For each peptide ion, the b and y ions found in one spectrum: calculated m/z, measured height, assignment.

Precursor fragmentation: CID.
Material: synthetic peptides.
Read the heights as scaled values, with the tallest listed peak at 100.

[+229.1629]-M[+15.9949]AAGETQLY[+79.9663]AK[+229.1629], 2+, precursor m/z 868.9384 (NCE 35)
376.276[55] = y1
377.206[31] = b1
447.313[39] = y2
448.243[27] = b2
519.280[32] = b3
576.301[10] = b4
690.343[50] = y3
705.344[56] = b5
803.427[49] = y4
806.392[33] = b6
931.485[1] = y5
934.450[31] = b7
1032.533[100] = y6
1047.534[29] = b8
1161.575[5] = y7
1218.597[73] = y8
1289.634[40] = y9
1290.564[41] = b9
1360.671[45] = y10
1361.601[52] = b10

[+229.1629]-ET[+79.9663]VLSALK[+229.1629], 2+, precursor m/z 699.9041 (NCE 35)
359.213[10] = b1
376.276[22] = y1
489.360[15] = y2
540.227[20] = b2
560.397[16] = y3
639.295[10] = b3
647.429[40] = y4
752.379[21] = b4
760.513[50] = y5
859.581[100] = y6
910.448[3] = b6
1023.532[10] = b7
1040.595[4] = y7

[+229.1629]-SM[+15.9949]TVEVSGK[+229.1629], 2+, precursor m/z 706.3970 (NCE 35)
520.329[100] = y3
619.398[100] = y4
748.440[100] = y5
793.396[50] = b5

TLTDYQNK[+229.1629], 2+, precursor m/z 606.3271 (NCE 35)
215.139[8] = b2
316.187[11] = b3
376.276[46] = y1
391.224[9] = y4^2
431.214[13] = b4
448.737[7] = y5^2
490.319[73] = y2
499.261[100] = y6^2
555.803[14] = y7^2
594.277[34] = b5
618.377[46] = y3
722.336[19] = b6
781.441[15] = y4
836.378[7] = b7
896.468[15] = y5
997.515[17] = y6

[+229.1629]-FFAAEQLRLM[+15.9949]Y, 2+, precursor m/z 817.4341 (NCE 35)
329.117[2] = y2
377.239[22] = b1
524.307[22] = b2
555.784[2] = y9^2
595.344[100] = b3
596.837[46] = b8^2
598.302[7] = y4
653.379[22] = b9^2
666.381[22] = b4
711.386[12] = y5
726.897[68] = b10^2
795.424[46] = b5
839.444[17] = y6
923.482[29] = b6
968.487[10] = y7
1036.567[17] = b7
1039.524[20] = y8
1110.561[20] = y9
1192.668[5] = b8
1257.630[24] = y10
1305.752[2] = b9